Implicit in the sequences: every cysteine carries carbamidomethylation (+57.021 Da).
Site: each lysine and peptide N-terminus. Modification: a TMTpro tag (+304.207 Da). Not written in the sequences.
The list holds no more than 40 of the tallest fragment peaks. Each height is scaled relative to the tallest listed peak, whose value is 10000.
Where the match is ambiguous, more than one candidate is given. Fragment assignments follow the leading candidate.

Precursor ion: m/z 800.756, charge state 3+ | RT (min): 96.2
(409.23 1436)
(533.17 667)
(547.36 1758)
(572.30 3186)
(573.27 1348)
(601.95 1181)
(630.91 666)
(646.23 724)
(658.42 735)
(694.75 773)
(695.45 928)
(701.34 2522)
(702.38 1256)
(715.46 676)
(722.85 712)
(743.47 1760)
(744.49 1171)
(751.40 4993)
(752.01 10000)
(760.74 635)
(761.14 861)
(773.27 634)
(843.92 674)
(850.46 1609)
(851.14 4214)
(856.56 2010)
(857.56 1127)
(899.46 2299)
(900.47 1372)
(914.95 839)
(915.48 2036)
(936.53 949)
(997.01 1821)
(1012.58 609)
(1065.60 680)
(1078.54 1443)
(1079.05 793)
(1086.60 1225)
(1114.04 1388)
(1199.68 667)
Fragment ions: {"409.23": "y3 +YAR", "572.30": "y4 +Y", "701.34": "y5 +E", "899.46": "y7 +VV", "1012.58": "y8 +L", "547.36": "b2 +EI", "743.47": "b4 +PV", "856.56": "b5 +I", "630.91": "b8++ +CDE", "694.75": "b9++ +Q", "751.40": "b10++ +L", "850.46": "b12++ +VV", "915.48": "b13++ +E", "997.01": "b14++ +Y", "1078.54": "b15++ +Y", "1114.04": "b16++ +A", "715.46": "a4", "573.27": "y4 isotope", "702.38": "y5 isotope", "857.56": "b5 isotope", "900.47": "y7 isotope"}
Call: EIPVICDEQLVVEYYAR, 99%
Modifications: only the fixed ones
Molecular formula: C102[13C]7H171N23[15N]2O33S
Intensity explained: 56%
Bond coverage: 11 of 16
From protein: Small ribosomal subunit protein uS4 (rpsD, A0A291Q476)
Protein positions: 188-204
Species: Streptomyces formicae
Measured neutral mass: 2399.246 Da
Residues whose order the peaks leave open: E1-I2, P3-V4, C6-E8

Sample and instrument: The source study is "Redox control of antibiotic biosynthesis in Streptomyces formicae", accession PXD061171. Organism of origin: Streptomyces formicae. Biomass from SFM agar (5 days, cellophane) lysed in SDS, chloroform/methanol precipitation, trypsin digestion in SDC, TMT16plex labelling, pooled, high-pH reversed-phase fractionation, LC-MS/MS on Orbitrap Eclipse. Recorded for this sample: material: whole-cell biomass; medium: SFM agar; time: 5 days growth. The proteins underwent trypsin digestion. Mass spectrometer Orbitrap Eclipse, fragmentation CID. Low-resolution MS/MS; allow 0.5 m/z on fragment masses.